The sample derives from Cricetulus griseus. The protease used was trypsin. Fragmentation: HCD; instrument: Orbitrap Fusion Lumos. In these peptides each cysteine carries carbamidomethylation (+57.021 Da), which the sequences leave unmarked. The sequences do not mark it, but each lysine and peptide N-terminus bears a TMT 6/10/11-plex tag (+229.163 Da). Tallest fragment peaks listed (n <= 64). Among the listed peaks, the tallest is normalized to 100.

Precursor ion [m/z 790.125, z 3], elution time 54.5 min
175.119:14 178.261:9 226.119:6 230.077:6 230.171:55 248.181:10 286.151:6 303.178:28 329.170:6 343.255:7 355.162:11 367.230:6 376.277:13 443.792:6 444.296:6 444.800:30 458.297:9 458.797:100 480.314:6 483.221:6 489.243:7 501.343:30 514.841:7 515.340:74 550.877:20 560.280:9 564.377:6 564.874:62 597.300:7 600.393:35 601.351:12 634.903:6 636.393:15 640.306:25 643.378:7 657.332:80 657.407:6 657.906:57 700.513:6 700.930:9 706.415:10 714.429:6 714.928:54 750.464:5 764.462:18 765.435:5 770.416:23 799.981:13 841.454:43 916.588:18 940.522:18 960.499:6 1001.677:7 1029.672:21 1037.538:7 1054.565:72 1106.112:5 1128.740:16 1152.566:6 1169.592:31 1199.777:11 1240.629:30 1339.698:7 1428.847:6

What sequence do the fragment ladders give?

Precursor m/z = 790.125, charge = 3+, neutral mass = 2367.353 Da.

Take water plus a proton (19.018) as the start and read the y series from the C-terminus:
y1 175.119: +156.101 = R
y2 303.178: +128.059 = Q
y? 489.243: +186.065 = a gap consistent with W, or A + D, or E + G
y? 560.280: +71.037 = A
y? 657.332: +97.052 = P
y? 770.416: +113.084 = L/I
y? 841.454: +71.038 = A
y? 940.522: +99.068 = V
y? 1054.565: +114.043 = N
y? 1169.592: +115.027 = a mass that would fit D
y? 1240.629: +71.037 = A
y? 1339.698: +99.069 = V
Subtracting the last y ion from MH+: 1028.66 = a gap, left open

With a proton (1.007) as the starting point, the b ladder from the N-terminus reads:
b1 343.255: +342.248 = L/I with the terminal +229.16
b2 700.513: +357.258 = K(+229.16)
b4 916.588: +216.075 = a gap consistent with D + T, or E + S
b5 1029.672: +113.084 = L/I
b6 1128.740: +99.068 = V
b7 1199.777: +71.037 = A
b9 1428.847: +229.070 = a gap consistent with D + N

These steps get as far as LK(216.075 Da)LVA(115.027 Da)NVALPA(186.065 Da)QR, leaving the gaps open. L is written for L/I.

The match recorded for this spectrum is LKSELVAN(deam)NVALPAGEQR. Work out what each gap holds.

216.075 Da is SE, whose residues add up to 216.075.
115.027 Da is N(deam), whose residues add up to 115.027.
186.065 Da is GE, whose residues add up to 186.064.
Its calculated mass is 2367.353 Da, and the precursor gives 2367.353.

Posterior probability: 0.99
Fragment annotation: 175.119 (y1) | 226.119 (int(PAG)) | 230.077 (int(N(deam)N)) | 230.171 (cleaved tag) | 286.151 (y2-17) | 303.178 (y2) | 329.170 (y6^2) | 343.255 (b1) | 355.162 (int(PAGE)) | 458.797 (b4^2) | 483.221 (int(PAGEQ)) | 489.243 (y4) | 515.340 (b5^2) | 560.280 (y5) | 564.874 (b6^2) | 600.393 (b7^2) | 640.306 (y6-17) | 657.332 (y6) | 657.906 (b8^2) | 700.513 (b2) | 706.415 (b9-17^2) | 714.928 (b9^2) | 764.462 (b10^2) | 770.416 (y7) | 799.981 (b11^2) | 841.454 (y8) | 916.588 (b4) | 940.522 (y9) | 1001.677 (a5) | 1029.672 (b5) | 1037.538 (y10-17) | 1054.565 (y10) | 1128.740 (b6) | 1152.566 (y11-17) | 1169.592 (y11) | 1199.777 (b7) | 1240.629 (y12) | 1339.698 (y13) | 1428.847 (b9)